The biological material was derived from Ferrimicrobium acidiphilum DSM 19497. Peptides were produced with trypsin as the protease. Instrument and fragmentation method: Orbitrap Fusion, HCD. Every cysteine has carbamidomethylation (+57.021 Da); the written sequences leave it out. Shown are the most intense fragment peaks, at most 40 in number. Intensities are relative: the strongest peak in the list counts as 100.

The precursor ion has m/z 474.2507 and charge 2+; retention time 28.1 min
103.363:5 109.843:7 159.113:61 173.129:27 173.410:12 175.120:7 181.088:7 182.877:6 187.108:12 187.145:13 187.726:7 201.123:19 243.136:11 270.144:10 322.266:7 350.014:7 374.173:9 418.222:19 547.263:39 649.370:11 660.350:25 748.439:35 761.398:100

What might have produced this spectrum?
  SVTIEGWR, 99%

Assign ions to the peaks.
175.120 (y1), 418.222 (y3), 547.263 (y4), 660.350 (y5), 761.398 (y6), 187.108 (b2), 270.144 (b3-H2O), 159.113 (a2), 173.129 (internal VT-CO), 201.123 (internal VT), 243.136 (internal IE)

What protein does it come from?
Inorganic pyrophosphatase (ppa, A0A0D8FST2), residues 135 to 142.

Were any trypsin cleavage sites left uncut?
None.